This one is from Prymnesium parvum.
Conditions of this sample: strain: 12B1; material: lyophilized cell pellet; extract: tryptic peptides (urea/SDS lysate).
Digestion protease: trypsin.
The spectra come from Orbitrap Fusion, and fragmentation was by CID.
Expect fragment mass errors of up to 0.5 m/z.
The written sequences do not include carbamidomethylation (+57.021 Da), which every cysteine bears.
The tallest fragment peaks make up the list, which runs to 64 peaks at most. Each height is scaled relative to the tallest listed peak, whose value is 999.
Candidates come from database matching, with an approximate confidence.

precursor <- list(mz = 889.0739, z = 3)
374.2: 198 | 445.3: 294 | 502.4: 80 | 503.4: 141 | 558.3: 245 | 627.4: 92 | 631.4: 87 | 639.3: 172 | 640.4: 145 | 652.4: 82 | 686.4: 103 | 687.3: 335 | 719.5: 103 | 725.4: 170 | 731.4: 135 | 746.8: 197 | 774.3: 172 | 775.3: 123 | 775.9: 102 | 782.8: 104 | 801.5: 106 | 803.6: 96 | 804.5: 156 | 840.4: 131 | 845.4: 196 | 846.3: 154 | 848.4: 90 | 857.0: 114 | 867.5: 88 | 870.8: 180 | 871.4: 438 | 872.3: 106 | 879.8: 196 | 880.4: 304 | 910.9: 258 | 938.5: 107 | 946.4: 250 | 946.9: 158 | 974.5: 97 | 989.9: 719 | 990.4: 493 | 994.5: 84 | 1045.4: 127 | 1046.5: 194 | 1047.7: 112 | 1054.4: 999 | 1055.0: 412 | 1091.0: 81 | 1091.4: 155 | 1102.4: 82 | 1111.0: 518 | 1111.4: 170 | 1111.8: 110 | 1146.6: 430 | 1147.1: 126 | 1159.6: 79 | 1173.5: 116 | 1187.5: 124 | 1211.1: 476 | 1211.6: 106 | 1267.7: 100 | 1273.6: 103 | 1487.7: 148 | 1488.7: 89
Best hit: MLEALESAEQATAITHEGQM[+15.9949]AFDR (99%)
PTMs: oxidation on M20; Formula: C111H177N31O41S2; Calculated monoisotopic mass: 2664.2160 Da; Mass error: -6.0 ppm; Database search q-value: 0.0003; Protein: enoyl-CoA hydratase (AB1Y20_000089, A0AB34K5D5); Residues: 91-114; Organism: Prymnesium parvum; Measured neutral mass: 2664.200 Da; Order not shown by the fragments: T12-E17, G18-R24
Peak labels: y7 at 840.4, y13²⁺ at 746.8, y14²⁺ at 782.8, y16²⁺ at 910.9, y17²⁺ at 946.9, y18²⁺ at 989.9, y19²⁺ at 1054.4, y20²⁺ at 1111.0, y21²⁺ at 1146.6, y22²⁺ at 1211.1, y23²⁺ at 1267.7, b3 at 374.2, b4 at 445.3, b5 at 558.3, b6 at 687.3, b7 at 774.3, b8 at 845.4, b9 at 974.5, b10 at 1102.4, b11 at 1173.5, y19-H2O²⁺ at 1045.4